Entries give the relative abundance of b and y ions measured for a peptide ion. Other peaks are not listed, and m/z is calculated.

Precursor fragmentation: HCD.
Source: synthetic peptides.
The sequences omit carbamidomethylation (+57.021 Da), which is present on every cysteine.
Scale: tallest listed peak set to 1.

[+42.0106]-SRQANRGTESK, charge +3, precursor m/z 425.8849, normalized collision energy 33
147.113 -> 0.270 = y1
234.145 -> 0.350 = y2
286.151 -> 0.130 = b2
378.199 -> 0.100 = b6++
406.710 -> 0.040 = b7++
414.210 -> 0.110 = b3
431.723 -> 0.040 = y8++
457.234 -> 0.250 = b8++
485.247 -> 0.070 = b4
521.257 -> 0.050 = y5
521.755 -> 1.000 = b9++
565.271 -> 0.300 = b10++
599.290 -> 0.070 = b5

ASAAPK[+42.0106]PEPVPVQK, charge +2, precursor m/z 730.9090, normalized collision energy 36
147.113 -> 0.040 = y1
159.076 -> 0.060 = b2
230.114 -> 0.270 = b3
275.171 -> 0.130 = y2
301.151 -> 0.090 = b4
374.240 -> 0.030 = y3
447.258 -> 0.010 = y8++
471.293 -> 1.000 = y4
532.311 -> 0.050 = y9++
568.309 -> 0.020 = b6
570.361 -> 0.020 = y5
580.837 -> 0.110 = y10++
616.356 -> 0.010 = y11++
667.414 -> 0.400 = y6
796.456 -> 0.020 = y7
893.509 -> 0.720 = y8
1063.615 -> 0.050 = y9
1160.667 -> 0.230 = y10
1231.704 -> 0.010 = y11

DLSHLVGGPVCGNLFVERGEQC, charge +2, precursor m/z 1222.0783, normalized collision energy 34
179.048 -> 0.040 = y1
229.118 -> 0.030 = b2
453.209 -> 1.000 = b4
566.293 -> 0.990 = b5
649.272 -> 0.130 = y5
665.362 -> 0.480 = b6
722.383 -> 0.130 = b7
778.315 -> 0.100 = y6
779.405 -> 0.120 = b8
877.383 -> 0.080 = y7
975.526 -> 0.030 = b10
1024.452 -> 0.070 = y8
1064.507 -> 0.110 = y19++
1108.023 -> 0.040 = y20++
1137.536 -> 0.040 = y9
1308.600 -> 0.060 = y11
1468.631 -> 0.040 = y12
1664.752 -> 0.030 = y14
1721.773 -> 0.020 = y15
1778.795 -> 0.030 = y16

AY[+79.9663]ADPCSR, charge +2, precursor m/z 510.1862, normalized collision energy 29
175.119 -> 0.080 = y1
315.074 -> 0.510 = b2
386.111 -> 0.130 = b3
422.182 -> 0.030 = y3
501.138 -> 0.170 = b4
519.234 -> 1.000 = y4
634.261 -> 0.160 = y5
705.298 -> 0.460 = y6
948.328 -> 0.100 = y7

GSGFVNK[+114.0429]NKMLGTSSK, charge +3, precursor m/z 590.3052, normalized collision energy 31
145.061 -> 0.130 = b2
147.113 -> 0.090 = y1
202.082 -> 0.020 = b3
234.145 -> 0.070 = y2
349.151 -> 0.090 = b4
422.225 -> 0.030 = y4
426.236 -> 0.030 = y8++
448.219 -> 0.030 = b5
479.246 -> 0.240 = y5
483.258 -> 0.080 = y9++
592.330 -> 0.220 = y6
604.327 -> 0.170 = y10++
661.348 -> 0.870 = y11++
710.882 -> 1.000 = y12++
723.371 -> 0.200 = y7
784.417 -> 0.270 = y13++
804.400 -> 0.110 = b7
812.927 -> 0.690 = y14++
851.466 -> 0.040 = y8
965.508 -> 0.080 = y9
1207.646 -> 0.010 = y10

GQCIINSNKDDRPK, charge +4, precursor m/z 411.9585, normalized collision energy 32
147.113 -> 0.140 = y1
186.087 -> 0.450 = b2
200.637 -> 0.080 = y3++
244.166 -> 0.200 = y2
258.150 -> 0.330 = y4++
315.664 -> 0.020 = y5++
346.118 -> 0.240 = b3
379.711 -> 0.080 = y6++
400.267 -> 0.280 = y3
436.733 -> 0.140 = y7++
459.202 -> 0.080 = b4
480.249 -> 0.530 = y8++
515.294 -> 0.530 = y4
537.270 -> 1.000 = y9++
593.812 -> 0.760 = y10++
630.321 -> 0.720 = y5
650.354 -> 0.130 = y11++
758.416 -> 0.230 = y6
872.458 -> 0.150 = y7
959.490 -> 0.180 = y8
1073.533 -> 0.070 = y9

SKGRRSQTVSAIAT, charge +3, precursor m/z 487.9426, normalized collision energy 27
120.066 -> 0.460 = y1
191.103 -> 0.210 = y2
544.302 -> 0.030 = b10++
579.821 -> 0.590 = b11++
636.363 -> 1.000 = b12++
671.881 -> 0.660 = b13++
672.390 -> 0.420 = b6

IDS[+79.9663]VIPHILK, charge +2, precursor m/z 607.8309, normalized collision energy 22
147.113 -> 0.030 = y1
229.118 -> 0.020 = b2
260.197 -> 0.060 = y2
493.775 -> 0.030 = y8++
495.185 -> 0.020 = b4
551.289 -> 0.040 = y9++
607.393 -> 1.000 = y5
720.477 -> 0.050 = y6
819.545 -> 0.010 = y7
955.465 -> 0.020 = b8
986.543 -> 0.010 = y8
1068.549 -> 0.020 = b9
1101.570 -> 0.020 = y9

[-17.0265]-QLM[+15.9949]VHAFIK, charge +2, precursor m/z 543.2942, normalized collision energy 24
147.113 -> 0.990 = y1
260.197 -> 0.440 = y2
372.159 -> 1.000 = b3
407.265 -> 0.310 = y3
431.236 -> 0.390 = y7++
478.302 -> 0.620 = y4
608.286 -> 0.470 = b5
615.361 -> 0.940 = y5
679.323 -> 0.200 = b6
714.430 -> 0.370 = y6
826.392 -> 0.730 = b7
939.476 -> 0.870 = b8

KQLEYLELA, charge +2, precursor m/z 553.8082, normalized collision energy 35
203.139 -> 0.770 = y2
257.161 -> 0.080 = b2
332.182 -> 0.030 = y3
370.245 -> 0.130 = b3
499.287 -> 0.240 = b4
662.351 -> 0.720 = b5
775.435 -> 0.570 = b6
904.477 -> 1.000 = b7
1017.562 -> 0.030 = b8

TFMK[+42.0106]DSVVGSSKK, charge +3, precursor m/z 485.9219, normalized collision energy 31
147.113 -> 0.250 = y1
249.123 -> 0.230 = b2
253.650 -> 0.030 = y5++
275.208 -> 0.150 = y2
303.184 -> 0.170 = y6++
362.240 -> 0.070 = y3
376.668 -> 0.060 = b6++
449.272 -> 0.090 = y4
453.748 -> 0.020 = y9++
506.293 -> 1.000 = y5
538.801 -> 0.200 = y10++
550.269 -> 0.070 = b4
604.321 -> 0.550 = y11++
605.362 -> 0.840 = y6
665.296 -> 0.090 = b5
677.855 -> 0.100 = y12++
704.430 -> 0.080 = y7
752.328 -> 0.130 = b6
791.462 -> 0.130 = y8
851.397 -> 0.050 = b7
906.489 -> 0.350 = y9
1076.595 -> 0.090 = y10

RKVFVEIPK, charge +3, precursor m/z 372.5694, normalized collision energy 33
147.113 -> 0.470 = y1
192.640 -> 0.020 = b3++
244.166 -> 1.000 = y2
266.174 -> 0.050 = b4++
285.203 -> 0.120 = b2
315.708 -> 0.040 = b5++
357.250 -> 0.090 = y3
380.229 -> 0.050 = b6++
384.272 -> 0.110 = b3
486.292 -> 0.110 = y4
531.340 -> 0.130 = b4
585.361 -> 0.070 = y5
630.409 -> 0.040 = b5
732.429 -> 0.060 = y6
759.451 -> 0.370 = b6

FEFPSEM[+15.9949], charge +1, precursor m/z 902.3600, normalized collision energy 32
166.053 -> 0.260 = y1
277.118 -> 0.260 = b2
295.096 -> 0.140 = y2
382.128 -> 0.160 = y3
424.187 -> 0.040 = b3
479.181 -> 1.000 = y4
626.249 -> 0.210 = y5

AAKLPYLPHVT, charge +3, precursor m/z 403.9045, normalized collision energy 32
110.071 -> 0.160 = immonium H
120.066 -> 0.050 = y1
143.081 -> 0.060 = b2
219.134 -> 0.050 = y2
227.126 -> 0.050 = y4++
241.160 -> 0.060 = b5++
271.176 -> 0.140 = b3
356.193 -> 0.450 = y3
384.261 -> 0.680 = b4
413.727 -> 0.050 = y7++
453.246 -> 1.000 = y4
481.313 -> 0.330 = b5
566.330 -> 0.110 = y5
644.377 -> 0.390 = b6
729.393 -> 0.020 = y6
757.461 -> 0.020 = b7
826.446 -> 0.070 = y7
939.530 -> 0.010 = y8